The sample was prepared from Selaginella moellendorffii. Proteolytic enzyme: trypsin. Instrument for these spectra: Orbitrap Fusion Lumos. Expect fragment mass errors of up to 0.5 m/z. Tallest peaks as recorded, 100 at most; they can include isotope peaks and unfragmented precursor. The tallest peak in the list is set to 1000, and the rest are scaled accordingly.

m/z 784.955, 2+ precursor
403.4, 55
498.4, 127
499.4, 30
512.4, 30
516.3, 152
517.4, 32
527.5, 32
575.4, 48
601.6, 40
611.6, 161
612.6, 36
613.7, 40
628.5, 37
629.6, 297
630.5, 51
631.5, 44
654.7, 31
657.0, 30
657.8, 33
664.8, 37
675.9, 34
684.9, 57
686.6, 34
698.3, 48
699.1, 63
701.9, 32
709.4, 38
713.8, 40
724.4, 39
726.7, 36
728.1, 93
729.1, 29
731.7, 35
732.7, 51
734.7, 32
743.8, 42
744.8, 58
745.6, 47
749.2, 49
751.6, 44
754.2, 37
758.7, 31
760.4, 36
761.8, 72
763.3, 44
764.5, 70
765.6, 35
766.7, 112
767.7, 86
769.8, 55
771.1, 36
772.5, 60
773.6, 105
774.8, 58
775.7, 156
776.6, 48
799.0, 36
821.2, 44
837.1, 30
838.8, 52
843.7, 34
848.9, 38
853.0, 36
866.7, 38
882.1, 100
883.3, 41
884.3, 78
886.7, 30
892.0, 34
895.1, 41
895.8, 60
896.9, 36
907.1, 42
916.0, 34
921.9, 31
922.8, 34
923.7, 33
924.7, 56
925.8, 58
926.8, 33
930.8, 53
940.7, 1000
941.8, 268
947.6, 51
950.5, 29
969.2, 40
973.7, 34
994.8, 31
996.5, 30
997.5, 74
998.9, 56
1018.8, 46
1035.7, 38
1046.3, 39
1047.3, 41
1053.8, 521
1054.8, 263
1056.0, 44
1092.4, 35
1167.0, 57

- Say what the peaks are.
  843.7 [y7], 940.7 [y8 +P], 1053.8 [y9 +L], 498.4 [b5-18 or y4-18], 516.3 [b5 or y4], 611.6 [b6-18 or y5-18], 629.6 [y5 or b6], 941.8 [y8 M+1], 1054.8 [y9 M+1]

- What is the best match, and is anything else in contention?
  SDVTILPTLIINNR [98%]